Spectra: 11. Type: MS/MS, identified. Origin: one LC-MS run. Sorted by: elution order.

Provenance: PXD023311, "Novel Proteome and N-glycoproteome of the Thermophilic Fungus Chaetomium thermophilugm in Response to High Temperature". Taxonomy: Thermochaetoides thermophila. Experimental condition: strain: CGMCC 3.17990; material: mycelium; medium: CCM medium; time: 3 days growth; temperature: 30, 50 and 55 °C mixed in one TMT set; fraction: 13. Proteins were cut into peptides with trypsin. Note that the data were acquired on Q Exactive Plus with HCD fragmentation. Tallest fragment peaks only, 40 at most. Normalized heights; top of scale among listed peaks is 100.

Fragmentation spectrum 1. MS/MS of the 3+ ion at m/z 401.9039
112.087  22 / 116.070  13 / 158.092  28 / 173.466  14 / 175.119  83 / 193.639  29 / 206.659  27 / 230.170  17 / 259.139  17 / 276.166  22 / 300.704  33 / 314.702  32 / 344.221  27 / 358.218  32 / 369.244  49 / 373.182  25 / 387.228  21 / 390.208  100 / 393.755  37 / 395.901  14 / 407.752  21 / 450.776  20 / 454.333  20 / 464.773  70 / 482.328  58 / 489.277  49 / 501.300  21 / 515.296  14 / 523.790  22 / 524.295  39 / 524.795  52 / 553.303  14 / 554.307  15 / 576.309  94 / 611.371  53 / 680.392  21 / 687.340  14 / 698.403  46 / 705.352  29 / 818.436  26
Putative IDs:
#1 [TMT6plex]-RLESVNTR | high
Precursor mass error: -2.9 ppm
Organism: Chaetomium thermophilum
Identified fragments:
390.208,y3
576.309,y5
175.119,y1
464.773,b6++
482.328,b2-NH3
611.371,b3-NH3
489.277,y4
698.403,b4-NH3
358.218,b4++
314.702,b3++
705.352,y6
193.639,b1++
158.092,y1-NH3
818.436,y7
373.182,y3-NH3
276.166,y2
112.087,imm R-NH3
407.752,b5++
230.170,whole tag
259.139,y2-NH3
515.296,b7++
687.340,y6-H2O
395.901,p-H2O+++

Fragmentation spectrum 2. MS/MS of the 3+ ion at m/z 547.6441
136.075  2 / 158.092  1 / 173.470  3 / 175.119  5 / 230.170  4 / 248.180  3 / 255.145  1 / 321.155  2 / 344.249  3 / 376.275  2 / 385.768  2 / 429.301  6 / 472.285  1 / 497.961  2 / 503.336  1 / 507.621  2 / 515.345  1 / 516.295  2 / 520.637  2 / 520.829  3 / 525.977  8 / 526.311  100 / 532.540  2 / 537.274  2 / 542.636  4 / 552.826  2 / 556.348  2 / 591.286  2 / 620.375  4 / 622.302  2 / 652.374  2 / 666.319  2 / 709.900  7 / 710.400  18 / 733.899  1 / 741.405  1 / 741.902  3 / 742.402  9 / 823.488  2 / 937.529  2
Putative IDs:
#1 [TMT6plex]-K[TMT6plex]QM[Oxidation]IEAQYR | fairly high
Precursor mass error: -1.0 ppm
Organism: Chaetomium thermophilum
Identified fragments:
526.311,p-CH4SO+++
175.119,y1
230.170,whole tag
652.374,b7++
136.075,imm Y
537.274,y4
666.319,y5
552.826,b5++
321.155,y2-NH3
733.899,b8++
158.092,y1-NH3

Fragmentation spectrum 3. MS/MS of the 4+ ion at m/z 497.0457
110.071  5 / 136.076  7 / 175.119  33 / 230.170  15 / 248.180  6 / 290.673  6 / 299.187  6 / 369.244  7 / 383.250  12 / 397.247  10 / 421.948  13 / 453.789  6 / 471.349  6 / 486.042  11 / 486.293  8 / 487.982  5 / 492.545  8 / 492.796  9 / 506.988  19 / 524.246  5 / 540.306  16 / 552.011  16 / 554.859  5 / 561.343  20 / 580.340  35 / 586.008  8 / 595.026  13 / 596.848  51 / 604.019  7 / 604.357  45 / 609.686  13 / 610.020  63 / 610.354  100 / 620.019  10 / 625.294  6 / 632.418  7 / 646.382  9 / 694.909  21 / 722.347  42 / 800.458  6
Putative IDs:
#1 [TMT6plex]-RPNPVLK[TMT6plex]PTGYER | high
Precursor mass error: -4.4 ppm
Organism: Chaetomium thermophilum
Identified fragments:
596.848,y8++
604.357,b12+++
722.347,y6
580.340,b3-NH3
175.119,y1
694.909,y10++
561.343,b11+++
506.988,b10+++
540.306,y7++
230.170,whole tag
421.948,b7+++
397.247,b5++
492.796,p-NH3++++
646.382,y9++
492.545,p-H2O++++
136.076,imm Y
632.418,b7++
471.349,int(LK[TMT6plex])
290.673,b3-NH3++
299.187,b3++
800.458,y12++
453.789,b6++
625.294,y5
487.982,b9+++
524.246,y4

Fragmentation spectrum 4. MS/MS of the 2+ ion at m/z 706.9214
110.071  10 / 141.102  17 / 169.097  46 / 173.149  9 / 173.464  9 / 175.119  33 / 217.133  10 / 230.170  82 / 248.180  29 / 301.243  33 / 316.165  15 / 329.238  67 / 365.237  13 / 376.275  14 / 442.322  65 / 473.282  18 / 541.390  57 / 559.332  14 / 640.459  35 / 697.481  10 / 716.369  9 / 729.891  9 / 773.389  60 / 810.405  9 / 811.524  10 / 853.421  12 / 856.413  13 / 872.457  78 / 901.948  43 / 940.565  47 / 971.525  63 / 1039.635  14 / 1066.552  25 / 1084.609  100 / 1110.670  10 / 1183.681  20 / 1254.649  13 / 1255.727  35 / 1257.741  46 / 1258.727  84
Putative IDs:
#1 [TMT6plex]-VLVVGGGEVAAGR | high
Precursor mass error: -4.8 ppm
Organism: Chaetomium thermophilum
Identified fragments:
1084.609,y12
230.170,whole tag
872.457,y10
329.238,b1
442.322,b2
971.525,y11
773.389,y9
541.390,b3
940.565,b8
640.459,b4
301.243,a1
175.119,y1
473.282,y5
1039.635,b9
697.481,b5
811.524,b7
1110.670,b10
716.369,y8

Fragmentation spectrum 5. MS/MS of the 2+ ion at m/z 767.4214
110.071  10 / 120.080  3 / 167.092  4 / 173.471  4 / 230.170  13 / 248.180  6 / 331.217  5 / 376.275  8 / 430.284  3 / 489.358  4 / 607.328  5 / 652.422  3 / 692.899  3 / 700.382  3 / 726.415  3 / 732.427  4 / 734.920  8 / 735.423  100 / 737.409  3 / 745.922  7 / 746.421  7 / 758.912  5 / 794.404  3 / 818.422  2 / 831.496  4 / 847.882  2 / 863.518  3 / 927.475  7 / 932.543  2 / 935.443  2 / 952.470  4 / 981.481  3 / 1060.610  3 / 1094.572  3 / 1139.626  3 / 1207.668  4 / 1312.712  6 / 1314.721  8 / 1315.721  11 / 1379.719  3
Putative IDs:
#1 [TMT6plex]-TFEQM[Oxidation]YLK[TMT6plex] | fairly high
Precursor mass error: -2.1 ppm
Organism: Chaetomium thermophilum
Identified fragments:
735.423,p-CH4SO++
230.170,whole tag
376.275,y1
331.217,b1
607.328,b3
758.912,p-NH3++
489.358,y2
652.422,y3
863.518,y5-CH4SO
1094.572,b7-CH4SO
1139.626,y7-CH4SO
981.481,b6-CH4SO
120.080,imm F
818.422,b5-CH4SO

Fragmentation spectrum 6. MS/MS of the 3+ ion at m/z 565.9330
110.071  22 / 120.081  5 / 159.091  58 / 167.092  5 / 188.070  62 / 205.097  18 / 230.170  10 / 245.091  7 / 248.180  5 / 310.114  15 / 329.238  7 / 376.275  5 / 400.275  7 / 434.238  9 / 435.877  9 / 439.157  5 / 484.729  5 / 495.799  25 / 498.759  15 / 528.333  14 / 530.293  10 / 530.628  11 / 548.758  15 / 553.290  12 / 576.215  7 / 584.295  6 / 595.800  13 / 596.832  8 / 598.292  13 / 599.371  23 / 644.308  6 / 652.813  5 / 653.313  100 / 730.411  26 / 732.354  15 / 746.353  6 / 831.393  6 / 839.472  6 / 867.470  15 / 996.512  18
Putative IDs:
#1 [TMT6plex]-VAQAMHEHGDWW | high
Precursor mass error: -3.2 ppm
Organism: Chaetomium thermophilum
Identified fragments:
653.313,b10++
159.091,imm W
730.411,b5
599.371,b4
110.071,imm H
996.512,b7
205.097,y1
867.470,b6
498.759,b7++
310.114,int(HGD)
528.333,b3
595.800,b9++
230.170,whole tag
434.238,b6++
400.275,b2
329.238,b1
746.353,b11++
644.308,b10-H2O++
839.472,a6
439.157,int(EHGD)

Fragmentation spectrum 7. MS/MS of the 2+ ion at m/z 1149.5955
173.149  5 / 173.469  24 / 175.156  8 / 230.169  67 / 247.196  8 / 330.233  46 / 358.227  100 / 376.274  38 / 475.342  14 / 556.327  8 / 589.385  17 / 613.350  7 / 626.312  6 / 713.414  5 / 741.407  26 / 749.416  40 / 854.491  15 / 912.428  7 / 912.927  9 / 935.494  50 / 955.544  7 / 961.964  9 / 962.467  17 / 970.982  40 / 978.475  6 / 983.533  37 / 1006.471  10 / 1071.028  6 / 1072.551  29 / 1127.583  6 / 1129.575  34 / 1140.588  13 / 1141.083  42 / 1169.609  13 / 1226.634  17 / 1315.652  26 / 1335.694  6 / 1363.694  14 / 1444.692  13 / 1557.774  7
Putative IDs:
#1 [TMT6plex]-QPTGQLEWGHWC[Carbamidomethyl]NVK[TMT6plex] | high
Precursor mass error: -0.7 ppm
Organism: Chaetomium thermophilum
Identified fragments:
358.227,b1
230.169,whole tag
935.494,y5
330.233,a1
1141.083,p-NH3++
749.416,y4
970.982,y14++
376.274,y1
983.533,b7
1129.575,y7
1072.551,y6
1315.652,y8
741.407,b5
1226.634,b9
962.467,y14-NH3++
589.385,y3
854.491,b6
1363.694,b10
475.342,y2
1444.692,y9
1140.588,p-H2O++
1169.609,b8
961.964,b14++
912.927,b13++ 13C
556.327,b3
1557.774,y10
955.544,a7
613.350,b4
912.428,b13++
626.312,int(PTGQLE)
1335.694,a10
713.414,a5

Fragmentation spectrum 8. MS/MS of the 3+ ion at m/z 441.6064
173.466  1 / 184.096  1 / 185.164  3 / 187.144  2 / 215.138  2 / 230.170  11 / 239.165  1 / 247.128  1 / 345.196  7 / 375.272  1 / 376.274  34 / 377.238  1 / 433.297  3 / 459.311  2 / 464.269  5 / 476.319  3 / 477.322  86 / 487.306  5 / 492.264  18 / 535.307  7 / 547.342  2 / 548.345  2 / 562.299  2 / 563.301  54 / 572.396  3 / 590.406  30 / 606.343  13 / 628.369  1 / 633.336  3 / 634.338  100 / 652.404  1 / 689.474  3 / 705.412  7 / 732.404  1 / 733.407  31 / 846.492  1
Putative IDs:
#1 [TMT6plex]-DFAAVITK[TMT6plex] | high
Precursor mass error: -2.8 ppm
Organism: Chaetomium thermophilum
Identified fragments:
634.338,b4
477.322,y2
563.301,b3
376.274,y1
733.407,b5
590.406,y3
492.264,b2
606.343,a4
230.170,whole tag
345.196,b1
705.412,a5
535.307,a3
464.269,a2
572.396,y3-H2O
689.474,y4
459.311,y2-H2O
187.144,int(IT-CO)
215.138,int(IT)
846.492,b6
239.165,y2++

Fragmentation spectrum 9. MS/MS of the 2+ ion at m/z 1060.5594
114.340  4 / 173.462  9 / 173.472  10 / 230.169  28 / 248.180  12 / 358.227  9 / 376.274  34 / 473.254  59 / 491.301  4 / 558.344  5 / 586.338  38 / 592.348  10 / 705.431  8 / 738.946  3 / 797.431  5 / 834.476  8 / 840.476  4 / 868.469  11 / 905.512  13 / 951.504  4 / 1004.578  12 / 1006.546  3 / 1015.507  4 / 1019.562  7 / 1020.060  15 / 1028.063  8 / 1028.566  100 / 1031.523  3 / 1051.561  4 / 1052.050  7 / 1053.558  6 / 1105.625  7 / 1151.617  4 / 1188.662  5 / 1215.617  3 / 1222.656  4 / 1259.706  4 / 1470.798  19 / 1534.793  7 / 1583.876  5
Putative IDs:
#1 [TMT6plex]-QDLPNAM[Oxidation]TVAEITDK[TMT6plex] | fairly high
Precursor mass error: -9.2 ppm
Organism: Chaetomium thermophilum
Identified fragments:
1028.566,p-CH4SO++
473.254,b2
586.338,b3
376.274,y1
230.169,whole tag
1470.798,y12-CH4SO
905.512,y6
1004.578,y7
868.469,b6
592.348,y3
358.227,b1
834.476,y5
705.431,y4
1052.050,p-NH3++
1534.793,y12
1105.625,y8
558.344,a3
797.431,b5
1188.662,y9-CH4SO
1583.876,y13-CH4SO
1051.561,p-H2O++
951.504,b7-CH4SO
840.476,a6
1015.507,b7
1222.656,b10-CH4SO
1151.617,b9-CH4SO
491.301,y2
1259.706,y10-CH4SO
1215.617,b9

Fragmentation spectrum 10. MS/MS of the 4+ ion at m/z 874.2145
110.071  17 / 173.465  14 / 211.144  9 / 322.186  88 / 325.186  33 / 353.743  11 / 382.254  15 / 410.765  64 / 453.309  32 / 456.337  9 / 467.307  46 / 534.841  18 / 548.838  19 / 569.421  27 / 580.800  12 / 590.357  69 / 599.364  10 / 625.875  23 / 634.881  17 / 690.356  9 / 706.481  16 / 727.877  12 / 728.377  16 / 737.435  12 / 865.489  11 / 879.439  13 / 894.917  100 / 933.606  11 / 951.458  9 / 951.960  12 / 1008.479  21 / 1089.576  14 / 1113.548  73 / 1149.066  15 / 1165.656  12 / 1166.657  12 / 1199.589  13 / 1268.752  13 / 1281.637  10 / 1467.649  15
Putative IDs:
#1 [TMT6plex]-LLLHGGLYTAPLNIPAEESDAWGRPVGDFR | high
Precursor mass error: -1.9 ppm
Organism: Chaetomium thermophilum
Identified fragments:
894.917,y16++
322.186,y2
1113.548,y20++
590.357,b9-H2O++
410.765,b6++
467.307,b7++
325.186,int(PLN)
569.421,b3
625.875,b10-H2O++
1008.479,y18++
548.838,b8++
634.881,b10++
110.071,imm H
706.481,b4
1149.066,y21++
382.254,b5++
1199.589,y22++
1268.752,b10
951.960,y17++ 13C
580.800,y10++
933.606,b7
353.743,b4++
599.364,b9++
456.337,b2
690.356,y6
951.458,y17++
211.144,int(PL)

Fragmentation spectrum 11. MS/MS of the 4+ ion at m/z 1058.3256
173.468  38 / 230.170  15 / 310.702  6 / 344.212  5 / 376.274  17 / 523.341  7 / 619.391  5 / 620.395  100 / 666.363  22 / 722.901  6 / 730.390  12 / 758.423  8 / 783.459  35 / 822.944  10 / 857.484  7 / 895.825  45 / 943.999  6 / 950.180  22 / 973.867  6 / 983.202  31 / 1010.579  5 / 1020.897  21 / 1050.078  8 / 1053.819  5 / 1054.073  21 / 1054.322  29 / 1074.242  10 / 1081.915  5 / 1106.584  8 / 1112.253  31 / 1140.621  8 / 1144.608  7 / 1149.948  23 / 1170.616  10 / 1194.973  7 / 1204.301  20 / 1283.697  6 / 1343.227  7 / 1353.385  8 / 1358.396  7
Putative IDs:
#1 [TMT6plex]-NLASDEK[TMT6plex]DLAEQNINK[TMT6plex]VDYVIC[Carbamidomethyl]NLYPFK[TMT6plex] | high
Precursor mass error: -2.9 ppm
Organism: Chaetomium thermophilum
Identified fragments:
620.395,y3
895.825,b18+++
783.459,y4
983.202,b20+++
1112.253,b23+++
1054.322,p-NH3++++ 13C
1149.948,b24+++
666.363,b8++
950.180,b19+++
1054.073,p-NH3++++
1020.897,b21+++
1204.301,b25+++
376.274,y1
230.170,whole tag
730.390,b5
1170.616,y7
822.944,b11++
1074.242,b22+++
758.423,b10++
857.484,b17+++
523.341,y2
1343.227,b18++
943.999,b13++
310.702,y3++
722.901,b9++
1283.697,y8
1010.579,y6
1053.819,p-H2O++++
344.212,b1